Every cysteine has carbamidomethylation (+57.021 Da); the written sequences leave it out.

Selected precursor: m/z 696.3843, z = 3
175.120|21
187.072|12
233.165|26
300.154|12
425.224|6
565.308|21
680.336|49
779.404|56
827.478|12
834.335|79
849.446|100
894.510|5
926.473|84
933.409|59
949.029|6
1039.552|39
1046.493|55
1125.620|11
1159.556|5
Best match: GELAEVLGDKLLPTDTLFR
Estimated confidence: 0.90
Mods: none; Elemental formula: C94H155N23O30; Theoretical neutral mass: 2086.1310 Da; Precursor mass error: +0.0 ppm; Matched intensity: 25%; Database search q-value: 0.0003; Source protein: Penicillin amidase family protein (PP_5164, Q88CL6); Protein positions: 89-107
Labelled peaks:
175.120 → y1
187.072 → b2
300.154 → b3
425.224 → y7^2
849.446 → y7
894.510 → y16^2
1125.620 → b11
Looks chimeric with: FRDEGNDVLLFVDNIYR [z=3] - y4 565.308, y5 680.336, y6 779.404, b7 834.335, y7 926.473, b8 933.409, b9 1046.493

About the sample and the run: The biological source of the sample is Pseudomonas putida KT2440. Experimental condition: strain: PaW85 (KT2440 isogenic); material: whole cells; genotype: rluA deletion; medium: M9 glucose + casamino acids; time: mid-log phase. The proteins underwent trypsin digestion. MS instrument: LTQ Orbitrap XL.